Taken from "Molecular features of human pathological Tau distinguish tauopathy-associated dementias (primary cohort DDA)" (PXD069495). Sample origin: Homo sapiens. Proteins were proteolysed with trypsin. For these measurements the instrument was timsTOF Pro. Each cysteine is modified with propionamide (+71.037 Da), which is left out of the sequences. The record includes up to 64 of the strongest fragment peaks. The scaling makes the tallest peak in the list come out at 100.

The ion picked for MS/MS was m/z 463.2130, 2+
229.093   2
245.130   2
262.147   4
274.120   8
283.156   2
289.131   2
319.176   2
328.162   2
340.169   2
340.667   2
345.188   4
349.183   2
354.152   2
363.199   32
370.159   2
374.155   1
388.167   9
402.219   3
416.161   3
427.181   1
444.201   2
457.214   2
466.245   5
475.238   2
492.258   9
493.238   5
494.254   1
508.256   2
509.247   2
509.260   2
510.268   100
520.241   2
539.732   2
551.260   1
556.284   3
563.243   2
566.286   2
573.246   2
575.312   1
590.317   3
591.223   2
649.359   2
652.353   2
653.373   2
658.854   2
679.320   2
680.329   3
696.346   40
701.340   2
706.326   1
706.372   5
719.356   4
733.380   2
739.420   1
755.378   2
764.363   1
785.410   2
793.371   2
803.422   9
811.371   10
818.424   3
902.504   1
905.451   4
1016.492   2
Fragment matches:
ion	m/z
y2 +SR	262.15
y3 +T	363.20
y4 +F	510.27
y5 +W	696.35
y6 +D	811.37
b4	416.16
y3-H2O	345.19
y4-H2O	492.26
y4-NH3	493.24
y5-NH3	679.32
y5-NH3 2+	340.17
y6-H2O	793.37
What it could be:
- GGDWFTSR (prob. 99%)
Chemical formula: C41H56N12O13
Monoisotopic mass: 924.4090 Da
Precursor error: +2.7 ppm
Taxon: Homo sapiens
Observed mass: 924.411 Da
Stretches of unproven order: S7-R8